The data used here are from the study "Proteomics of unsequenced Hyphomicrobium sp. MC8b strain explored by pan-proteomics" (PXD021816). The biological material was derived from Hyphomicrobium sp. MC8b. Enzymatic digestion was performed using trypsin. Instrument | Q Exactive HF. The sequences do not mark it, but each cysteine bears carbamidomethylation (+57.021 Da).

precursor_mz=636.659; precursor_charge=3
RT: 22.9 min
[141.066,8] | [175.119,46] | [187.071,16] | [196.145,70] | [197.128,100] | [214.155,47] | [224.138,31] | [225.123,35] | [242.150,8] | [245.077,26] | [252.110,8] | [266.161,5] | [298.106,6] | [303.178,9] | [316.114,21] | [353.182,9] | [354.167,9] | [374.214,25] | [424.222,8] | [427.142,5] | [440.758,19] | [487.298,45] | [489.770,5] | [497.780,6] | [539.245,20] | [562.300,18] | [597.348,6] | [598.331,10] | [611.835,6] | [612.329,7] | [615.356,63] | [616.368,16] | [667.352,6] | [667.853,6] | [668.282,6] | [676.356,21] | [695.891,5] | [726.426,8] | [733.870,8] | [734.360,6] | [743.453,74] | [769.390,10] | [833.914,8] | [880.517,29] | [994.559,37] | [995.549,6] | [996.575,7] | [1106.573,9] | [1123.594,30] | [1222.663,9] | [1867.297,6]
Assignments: 175.12: y(1), 303.18: y(2), 374.21: y(3), 487.30: y(4), 615.36: y(5), 743.45: y(6), 880.52: y(7), 440.76: y(7) 2+, 994.56: y(8), 497.78: y(8) 2+, 1123.59: y(9), 562.30: y(9) 2+, 1222.66: y(10), 611.84: y(10) 2+, 676.36: y(11) 2+, 733.87: y(12) 2+, 769.39: y(13) 2+, 833.91: y(14) 2+, 242.15: b(2), 598.33: y(5)-NH3, 726.43: y(6)-NH3, 1106.57: y(9)-NH3, 667.35: y(11)-H2O 2+, 224.14: b(2)-H2O, 225.12: b(2)-NH3, 353.18: b(3)-H2O, 354.17: b(3)-NH3, 424.22: b(4)-H2O, 539.25: b(5)-H2O, 668.28: b(6)-H2O, 214.16: a(2), 187.07: int(AD), 245.08: int(DE), 252.11: int(NH), 266.16: int(HK), 316.11: int(EAD), 667.85: y(11)-H2O 2+ 13C
Peptide call: QLEADEVENHKQLAQR
Est. probability: 99%
Theoretical neutral mass: 1906.9497 Da; Backbone bonds with an ion: 14 of 15; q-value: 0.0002; Order not shown by the fragments: Q1-L2